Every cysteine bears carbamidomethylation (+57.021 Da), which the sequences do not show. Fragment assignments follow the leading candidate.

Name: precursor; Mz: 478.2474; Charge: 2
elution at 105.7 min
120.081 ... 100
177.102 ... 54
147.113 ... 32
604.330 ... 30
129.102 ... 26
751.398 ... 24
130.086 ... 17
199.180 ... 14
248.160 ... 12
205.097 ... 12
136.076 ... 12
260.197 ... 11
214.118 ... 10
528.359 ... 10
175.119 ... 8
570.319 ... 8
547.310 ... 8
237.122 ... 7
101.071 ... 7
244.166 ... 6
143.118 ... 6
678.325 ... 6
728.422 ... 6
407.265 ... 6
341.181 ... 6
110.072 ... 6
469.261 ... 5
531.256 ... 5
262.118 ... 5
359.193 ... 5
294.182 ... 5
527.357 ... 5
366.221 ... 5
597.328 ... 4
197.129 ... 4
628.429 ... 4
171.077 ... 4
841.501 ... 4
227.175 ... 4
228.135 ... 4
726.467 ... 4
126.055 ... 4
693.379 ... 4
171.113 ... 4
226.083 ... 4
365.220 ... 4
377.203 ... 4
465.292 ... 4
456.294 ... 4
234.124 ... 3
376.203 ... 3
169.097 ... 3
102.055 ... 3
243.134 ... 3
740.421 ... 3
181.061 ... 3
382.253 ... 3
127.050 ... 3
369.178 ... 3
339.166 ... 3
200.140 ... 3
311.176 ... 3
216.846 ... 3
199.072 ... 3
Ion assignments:
102.055	imm(E)
120.081	imm(F)
129.102	y1-18
130.086	y1-17
143.118	internal GL-28
147.113	y1
171.113	internal GL
177.102	a2
205.097	b2
228.135	internal GGL
243.134	internal LE
248.160	y2
262.118	internal FGG
359.193	y3-18
376.203	y7(2+)
377.203	y3
547.310	y5
604.330	y6
751.398	y7
Top candidate: GFFGGLETK
Confidence in the match: 99%
Other candidates: none close
Chemical formula: C45H66N10O13
Calculated monoisotopic mass: 954.4811 Da
Matched intensity: 60%
From protein: Uncharacterized protein KIAA0513 (KIAA0513, O60268)
Residues: 243-251
Measured neutral mass: 954.480 Da

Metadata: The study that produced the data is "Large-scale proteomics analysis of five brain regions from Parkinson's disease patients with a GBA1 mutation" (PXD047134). The sample under study is from Homo sapiens. Conditions of this sample: material: brain tissue; clinical group: idiopathic Parkinson's disease. Cleavage enzyme: trypsin. Spectra were recorded on Q Exactive HF using HCD fragmentation.